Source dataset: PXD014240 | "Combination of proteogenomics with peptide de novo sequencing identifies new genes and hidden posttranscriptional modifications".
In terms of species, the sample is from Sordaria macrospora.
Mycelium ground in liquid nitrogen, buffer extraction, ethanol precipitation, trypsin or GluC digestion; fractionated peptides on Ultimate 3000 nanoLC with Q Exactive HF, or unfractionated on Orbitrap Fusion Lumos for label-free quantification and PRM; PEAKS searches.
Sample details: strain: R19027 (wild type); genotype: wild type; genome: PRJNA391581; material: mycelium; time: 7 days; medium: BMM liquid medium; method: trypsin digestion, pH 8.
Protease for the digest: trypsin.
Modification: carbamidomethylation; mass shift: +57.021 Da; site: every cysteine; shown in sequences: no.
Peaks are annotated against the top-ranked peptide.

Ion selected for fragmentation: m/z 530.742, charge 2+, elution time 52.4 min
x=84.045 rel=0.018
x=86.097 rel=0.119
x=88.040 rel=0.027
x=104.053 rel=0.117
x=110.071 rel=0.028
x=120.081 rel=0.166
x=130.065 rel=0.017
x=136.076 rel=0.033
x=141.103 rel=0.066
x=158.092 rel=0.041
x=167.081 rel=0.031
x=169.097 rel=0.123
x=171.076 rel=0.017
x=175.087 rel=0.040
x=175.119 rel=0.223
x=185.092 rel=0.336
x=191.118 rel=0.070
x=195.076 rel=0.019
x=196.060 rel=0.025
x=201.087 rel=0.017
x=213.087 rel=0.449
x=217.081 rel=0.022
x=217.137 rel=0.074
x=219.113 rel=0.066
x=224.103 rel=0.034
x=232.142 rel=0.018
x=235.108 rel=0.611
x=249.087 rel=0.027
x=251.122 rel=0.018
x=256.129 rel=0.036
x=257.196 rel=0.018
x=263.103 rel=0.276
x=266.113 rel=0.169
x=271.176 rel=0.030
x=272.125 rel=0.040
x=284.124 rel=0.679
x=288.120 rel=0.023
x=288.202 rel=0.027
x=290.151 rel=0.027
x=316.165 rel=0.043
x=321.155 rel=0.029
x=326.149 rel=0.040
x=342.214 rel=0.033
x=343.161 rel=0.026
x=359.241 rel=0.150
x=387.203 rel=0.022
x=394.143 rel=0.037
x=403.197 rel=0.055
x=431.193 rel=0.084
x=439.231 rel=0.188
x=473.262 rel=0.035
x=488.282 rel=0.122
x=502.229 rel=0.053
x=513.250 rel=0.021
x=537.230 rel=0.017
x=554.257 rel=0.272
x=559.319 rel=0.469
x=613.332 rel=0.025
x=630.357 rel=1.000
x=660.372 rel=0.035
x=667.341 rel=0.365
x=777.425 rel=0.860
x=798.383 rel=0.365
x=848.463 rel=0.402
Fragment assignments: 175.119 -> y_1 | 439.231 -> y_3 | 554.257 -> y_4 | 667.341 -> y_5 | 798.383 -> y_6 | 263.103 -> b_2 | 394.143 -> b_3 | 158.092 -> y_1-NH3 | 321.155 -> y_2-NH3 | 537.230 -> y_4-NH3 | 88.040 -> a_1 | 235.108 -> a_2 | 86.097 -> immonium L/I | 104.053 -> immonium M | 120.081 -> immonium F | 136.076 -> immonium Y
Best match: DFMIDTYR
Estimated confidence: 99%
Mods: none
Calculated mass: 1059.4695 Da
Share of listed intensity explained: 32%
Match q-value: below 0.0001
Protein match: Uncharacterized protein (SMACR_01844, A0A8S9A3L2)
Taxon: Sordaria macrospora
Neutral mass: 1059.469 Da